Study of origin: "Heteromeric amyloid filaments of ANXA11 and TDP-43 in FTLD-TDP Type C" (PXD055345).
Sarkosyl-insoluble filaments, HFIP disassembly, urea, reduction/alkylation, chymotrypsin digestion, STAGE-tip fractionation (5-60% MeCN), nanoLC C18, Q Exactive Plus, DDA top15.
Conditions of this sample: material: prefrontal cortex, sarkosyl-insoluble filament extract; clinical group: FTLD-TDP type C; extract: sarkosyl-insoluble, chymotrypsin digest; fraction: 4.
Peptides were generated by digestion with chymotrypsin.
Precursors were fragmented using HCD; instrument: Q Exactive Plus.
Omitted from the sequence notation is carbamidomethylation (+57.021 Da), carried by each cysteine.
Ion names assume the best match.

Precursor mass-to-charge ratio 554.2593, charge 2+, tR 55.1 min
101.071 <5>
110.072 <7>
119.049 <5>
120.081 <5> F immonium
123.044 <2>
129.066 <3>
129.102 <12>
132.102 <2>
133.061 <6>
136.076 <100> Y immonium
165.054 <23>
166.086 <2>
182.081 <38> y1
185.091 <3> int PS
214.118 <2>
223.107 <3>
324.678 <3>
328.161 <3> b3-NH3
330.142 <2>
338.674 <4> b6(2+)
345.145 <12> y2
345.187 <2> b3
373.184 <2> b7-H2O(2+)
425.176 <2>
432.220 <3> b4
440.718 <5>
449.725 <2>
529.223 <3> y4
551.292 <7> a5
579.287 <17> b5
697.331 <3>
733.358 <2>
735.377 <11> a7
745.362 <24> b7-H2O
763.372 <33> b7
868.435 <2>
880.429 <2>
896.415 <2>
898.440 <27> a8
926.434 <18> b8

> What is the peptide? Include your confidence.
STRSFPSYY
Confidence: firm, 99%

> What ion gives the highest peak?
m/z 136.076 is identified as Y immonium, representing the immonium ion of tyrosine.

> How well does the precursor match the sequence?
Theory gives m/z 554.2589; the error is then +0.7 ppm.

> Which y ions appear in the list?
y1, y2 and y4.